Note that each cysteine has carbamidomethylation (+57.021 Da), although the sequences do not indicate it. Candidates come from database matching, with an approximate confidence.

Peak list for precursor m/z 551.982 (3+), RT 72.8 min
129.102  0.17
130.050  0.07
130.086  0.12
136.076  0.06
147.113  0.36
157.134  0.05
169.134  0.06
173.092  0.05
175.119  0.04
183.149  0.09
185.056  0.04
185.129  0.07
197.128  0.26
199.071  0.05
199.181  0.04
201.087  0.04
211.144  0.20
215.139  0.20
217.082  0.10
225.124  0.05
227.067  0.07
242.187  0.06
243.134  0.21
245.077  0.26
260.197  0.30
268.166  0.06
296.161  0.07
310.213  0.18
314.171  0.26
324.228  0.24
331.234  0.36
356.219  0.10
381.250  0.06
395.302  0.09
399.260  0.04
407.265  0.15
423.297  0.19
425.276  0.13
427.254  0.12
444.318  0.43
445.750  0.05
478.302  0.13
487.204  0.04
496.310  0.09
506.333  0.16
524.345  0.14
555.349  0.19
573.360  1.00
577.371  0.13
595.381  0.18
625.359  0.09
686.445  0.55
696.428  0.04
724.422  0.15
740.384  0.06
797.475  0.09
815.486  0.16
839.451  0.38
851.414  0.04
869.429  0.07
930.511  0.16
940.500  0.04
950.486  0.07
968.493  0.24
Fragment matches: 147.113 y1 +K, 260.197 y2 +L, 331.234 y3 +A, 444.318 y4 +L, 573.360 y5 +E, 686.445 y6 +I, 815.486 y7 +E, 930.511 y8 +D, 197.128 b2 +VP, 310.213 b3 +L, 423.297 b4 +L, 524.345 b5 +T, 595.381 b6 +A, 724.422 b7 +E, 839.451 b8 +D, 968.493 b9 +E, 129.102 y1-H2O, 130.086 y1-NH3, 242.187 y2-H2O, 555.349 y5-H2O, 797.475 y7-H2O, 506.333 b5-H2O, 577.371 b6-H2O, 950.486 b9-H2O, 169.134 a2, 395.302 a4, 696.428 a7, 940.500 a9, 157.134 int. LA-CO, 173.092 int. TA, 183.149 int. PL-CO, 185.129 int. LA, 201.087 int. AE, 211.144 int. PL, 215.139 int. LT, 217.082 int. ED-CO, 225.124 int. EI-H2O, 227.067 int. ED-H2O, 243.134 int. EI, 245.077 int. ED, 296.161 int. ELA-H2O, 314.171 int. ELA, 324.228 int. PLL, 356.219 int. IEL, 399.260 int. LLTA, 425.276 int. PLLT, 427.254 int. IELA, 487.204 int. EDEI, 496.310 int. PLLTA, 625.359 int. PLLTAE
Likeliest peptide: VPLLTAEDEIELALK (prob. 85%); alternatively PVLLTAEDEIELALK (prob. 15%)
The order of two neighbouring residues is in doubt.
Molecular formula: C75H128N16O25
Calculated mass: 1652.9237 Da
Cleavages seen: 13 of 14
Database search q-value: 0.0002
Protein match: RNA polymerase sigma factor SigA (rpoD, A0A857DES0)
Position in protein: 127-141
Species: Dehalobacter restrictus
Stretches of unproven order: V1-P2

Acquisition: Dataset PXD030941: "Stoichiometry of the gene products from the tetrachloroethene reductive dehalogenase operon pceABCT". This sample is of Dehalobacter restrictus origin. Enzyme: trypsin. Fragmentation by HCD; spectra measured on Orbitrap Exploris 480.